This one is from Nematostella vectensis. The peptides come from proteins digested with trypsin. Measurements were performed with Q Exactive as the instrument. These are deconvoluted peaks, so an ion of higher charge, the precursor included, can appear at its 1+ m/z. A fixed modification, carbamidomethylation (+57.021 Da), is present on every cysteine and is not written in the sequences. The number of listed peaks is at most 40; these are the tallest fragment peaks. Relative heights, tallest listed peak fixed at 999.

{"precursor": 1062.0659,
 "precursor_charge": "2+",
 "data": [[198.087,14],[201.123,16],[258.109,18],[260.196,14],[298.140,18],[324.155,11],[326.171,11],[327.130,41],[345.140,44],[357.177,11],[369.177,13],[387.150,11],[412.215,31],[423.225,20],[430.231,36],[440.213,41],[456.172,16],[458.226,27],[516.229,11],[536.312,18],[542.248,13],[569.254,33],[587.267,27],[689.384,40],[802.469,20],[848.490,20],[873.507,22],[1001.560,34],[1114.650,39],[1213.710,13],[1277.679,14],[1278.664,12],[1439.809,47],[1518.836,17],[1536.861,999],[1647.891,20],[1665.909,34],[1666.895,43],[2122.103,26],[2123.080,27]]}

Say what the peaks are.
260.196 = y2+ +LK; 689.384 = y6+; 802.469 = y7+ +I; 873.507 = y8+ +A; 1001.560 = y9+ +Q; 1114.650 = y10+ +I; 1213.710 = y11+ +V; 1439.809 = y13+ +PE; 1536.861 = y14+ +P; 1665.909 = y15+ +E; 258.109 = b3+ +AAD; 345.140 = b4+ +S; 458.226 = b5+ +I; 587.267 = b6+ +E; 1518.836 = y14-H2O+; 1647.891 = y15-H2O+; 327.130 = b4-H2O+; 440.213 = b5-H2O+; 569.254 = b6-H2O+; 430.231 = a5+; 201.123 = int SI; 324.155 = int EPP; 326.171 = int PEV; 423.225 = int PPEV

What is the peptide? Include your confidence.
AADSIEPPEVIQAISNEVLK
ID confidence: 0.99

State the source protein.
protein disulfide-isomerase (NEMVEDRAFT_v1g117546, A7SGL1), residues 257 to 276.

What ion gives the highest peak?
The peak at m/z 1536.861 is the ion y14+, which here means the last 14 residues (PPEVIQAISNEVLK), charge 1+.